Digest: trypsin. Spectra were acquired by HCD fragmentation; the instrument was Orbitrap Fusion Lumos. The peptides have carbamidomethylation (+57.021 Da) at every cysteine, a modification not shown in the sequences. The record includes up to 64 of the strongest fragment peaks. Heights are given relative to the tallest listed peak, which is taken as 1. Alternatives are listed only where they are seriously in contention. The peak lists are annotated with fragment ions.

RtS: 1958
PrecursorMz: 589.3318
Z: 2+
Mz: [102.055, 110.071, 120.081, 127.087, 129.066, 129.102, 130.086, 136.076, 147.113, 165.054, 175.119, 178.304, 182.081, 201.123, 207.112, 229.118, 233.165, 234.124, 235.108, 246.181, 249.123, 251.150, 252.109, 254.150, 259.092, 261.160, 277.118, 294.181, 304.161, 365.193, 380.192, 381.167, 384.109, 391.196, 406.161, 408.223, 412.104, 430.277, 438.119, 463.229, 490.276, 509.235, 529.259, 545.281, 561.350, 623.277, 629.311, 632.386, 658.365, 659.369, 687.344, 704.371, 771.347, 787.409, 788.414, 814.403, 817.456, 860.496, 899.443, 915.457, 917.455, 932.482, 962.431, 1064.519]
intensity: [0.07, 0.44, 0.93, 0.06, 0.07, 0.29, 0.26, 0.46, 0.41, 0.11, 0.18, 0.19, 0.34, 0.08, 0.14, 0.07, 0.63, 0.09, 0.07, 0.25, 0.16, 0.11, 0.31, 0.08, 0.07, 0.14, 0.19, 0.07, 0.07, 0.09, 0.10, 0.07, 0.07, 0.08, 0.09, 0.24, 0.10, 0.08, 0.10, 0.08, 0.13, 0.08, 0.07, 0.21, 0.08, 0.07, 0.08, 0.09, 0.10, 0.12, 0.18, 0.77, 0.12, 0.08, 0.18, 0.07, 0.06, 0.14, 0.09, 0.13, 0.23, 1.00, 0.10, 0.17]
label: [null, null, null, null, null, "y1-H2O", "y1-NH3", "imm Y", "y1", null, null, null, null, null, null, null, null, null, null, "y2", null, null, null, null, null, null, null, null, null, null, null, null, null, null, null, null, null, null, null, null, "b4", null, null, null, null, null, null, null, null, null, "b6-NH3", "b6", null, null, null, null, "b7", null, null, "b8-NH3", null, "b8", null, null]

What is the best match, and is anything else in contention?
RGYLVDIDVK
Confidence: 0.99
Also possible: none
Probably mixed in: IFEELHNFK (2+), giving b2 261.160, y2 294.181, y3 408.223, y4 545.281, y5 658.365, y6 787.409